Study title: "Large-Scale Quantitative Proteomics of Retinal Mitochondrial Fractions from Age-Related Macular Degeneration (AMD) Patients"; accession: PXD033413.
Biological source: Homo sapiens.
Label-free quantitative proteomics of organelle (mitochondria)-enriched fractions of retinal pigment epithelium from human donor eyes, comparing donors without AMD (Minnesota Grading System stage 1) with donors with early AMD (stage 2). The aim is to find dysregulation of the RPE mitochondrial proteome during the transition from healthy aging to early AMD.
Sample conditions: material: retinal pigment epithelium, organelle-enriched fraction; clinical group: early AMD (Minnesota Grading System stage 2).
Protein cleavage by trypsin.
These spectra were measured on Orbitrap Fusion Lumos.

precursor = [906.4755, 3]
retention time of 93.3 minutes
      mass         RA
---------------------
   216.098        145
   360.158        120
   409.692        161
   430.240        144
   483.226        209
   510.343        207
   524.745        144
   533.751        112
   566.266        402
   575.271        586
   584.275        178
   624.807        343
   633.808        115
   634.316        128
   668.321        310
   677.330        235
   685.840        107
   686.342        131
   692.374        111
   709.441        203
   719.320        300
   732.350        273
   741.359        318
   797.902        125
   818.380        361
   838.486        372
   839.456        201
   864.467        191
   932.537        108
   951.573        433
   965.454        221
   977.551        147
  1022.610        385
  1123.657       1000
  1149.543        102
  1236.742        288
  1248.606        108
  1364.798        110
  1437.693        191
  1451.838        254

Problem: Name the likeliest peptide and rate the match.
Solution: AAAHC(cam)AHVFTTVSQITAIEAQHLLK [0.99]

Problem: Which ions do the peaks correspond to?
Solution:
  1123.657 y10
  575.271 b11-H2O^2
  951.573 y8
  1022.610 y9
  838.486 y7
  818.380 b8
  624.807 b12-H2O^2
  741.359 b14^2
  668.321 b13-H2O^2
  719.320 b7
  1236.742 y11
  732.350 b14-H2O^2
  1451.838 y13
  677.330 b13^2
  965.454 b9
  483.226 b9^2
  510.343 y4
  709.441 y6
  584.275 b11^2
  409.692 b8^2
  216.098 internal SQ
  524.745 b10-H2O^2
  797.902 b15^2
  360.158 b7^2
  633.808 b12^2
  533.751 b10^2
  1364.798 y12
  1248.606 b12-H2O
  1149.543 b11-H2O